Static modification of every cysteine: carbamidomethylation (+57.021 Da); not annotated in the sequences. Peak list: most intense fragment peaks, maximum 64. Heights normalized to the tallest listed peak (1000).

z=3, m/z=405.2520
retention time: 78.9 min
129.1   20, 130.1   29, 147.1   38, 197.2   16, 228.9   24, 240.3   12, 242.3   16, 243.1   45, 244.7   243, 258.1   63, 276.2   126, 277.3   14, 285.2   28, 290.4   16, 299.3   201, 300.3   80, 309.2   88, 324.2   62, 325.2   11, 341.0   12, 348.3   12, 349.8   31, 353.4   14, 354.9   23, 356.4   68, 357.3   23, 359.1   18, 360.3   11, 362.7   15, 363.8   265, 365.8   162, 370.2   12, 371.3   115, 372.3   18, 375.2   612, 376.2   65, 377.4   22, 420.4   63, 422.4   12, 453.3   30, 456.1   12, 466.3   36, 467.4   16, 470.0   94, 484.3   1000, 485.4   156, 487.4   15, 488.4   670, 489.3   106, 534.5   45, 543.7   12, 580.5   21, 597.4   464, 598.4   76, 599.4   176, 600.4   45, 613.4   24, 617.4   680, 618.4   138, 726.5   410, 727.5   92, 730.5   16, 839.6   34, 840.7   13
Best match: KLEILEIVEK [99%]
Modified residues: none
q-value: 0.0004
Protein match: Xaa-pro aminopeptidase (pepP, Q5ZZM7)
Taxon: Mesomycoplasma hyopneumoniae
Precursor neutral mass: 1212.734 Da
Order not shown by the fragments: K1-E3
Fragment assignments:
- y1-H2O, 129.1
- y1, 147.1
- y4++, 244.7
- y2-H2O, 258.1
- y2, 276.2
- b5++, 299.3
- y5++, 309.2
- b6++, 363.8
- y6++, 365.8
- b3, 371.3
- b3 isotope, 372.3
- y3, 375.2
- y3 isotope, 376.2
- b7++, 420.4
- b4-H2O, 466.3
- b4-H2O isotope, 467.4
- b8++, 470.0
- b4, 484.3
- b4 isotope, 485.4
- y4, 488.4
- y4 isotope, 489.3
- b5-NH3, 580.5
- b5, 597.4
- b5 isotope, 598.4
- y5-H2O, 599.4
- y5-H2O isotope, 600.4
- y5, 617.4
- y5 isotope, 618.4
- b6, 726.5
- b6 isotope, 727.5
- b7, 839.6
- b7 isotope, 840.7

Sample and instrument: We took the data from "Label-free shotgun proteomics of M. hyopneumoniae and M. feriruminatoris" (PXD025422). Species listed for the study: Mesomycoplasma hyopneumoniae 232 and Mycoplasma feriruminatoris. Experimental condition: strain: 232; material: cells; medium: Hayflick medium without glucose with 0.5% sodium pyruvate; time: 48 h growth. Enzyme used for proteolysis: trypsin. Acquisition: CID on LTQ Orbitrap Velos. Expect fragment mass errors of up to 0.5 m/z.